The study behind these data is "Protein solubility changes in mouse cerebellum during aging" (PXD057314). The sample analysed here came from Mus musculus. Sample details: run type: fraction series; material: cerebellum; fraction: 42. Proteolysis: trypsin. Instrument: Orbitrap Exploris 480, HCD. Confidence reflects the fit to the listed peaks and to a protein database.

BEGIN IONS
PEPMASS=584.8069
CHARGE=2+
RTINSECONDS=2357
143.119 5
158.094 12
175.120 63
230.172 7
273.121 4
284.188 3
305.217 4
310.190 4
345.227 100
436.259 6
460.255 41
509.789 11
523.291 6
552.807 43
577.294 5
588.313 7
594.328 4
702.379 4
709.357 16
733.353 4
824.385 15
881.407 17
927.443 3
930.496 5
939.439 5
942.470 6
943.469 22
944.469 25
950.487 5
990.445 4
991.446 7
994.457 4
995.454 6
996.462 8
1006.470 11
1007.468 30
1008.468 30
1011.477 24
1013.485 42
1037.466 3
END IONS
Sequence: (tmtpro)-MSADDGIR
Estimated probability: 99%
Modifications: a TMTpro tag on the N-terminus
Chemical formula: C41[13C]7H82N12[15N]2O17S
Calculated mass: 1167.5879 Da
Error: +9.7 ppm
Share of listed intensity explained: 47%
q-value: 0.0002
Precursor neutral mass: 1167.599 Da
Stretches of unproven order: none
Annotated peaks: 345.227 [y3], 175.120 [y1], 460.255 [y4], 881.407 [b6], 709.357 [b4], 824.385 [b5], 158.094 [y1-NH3], 436.259 [b1], 523.291 [b2], 733.353 [y7], 305.217 [tag ion], 594.328 [b3]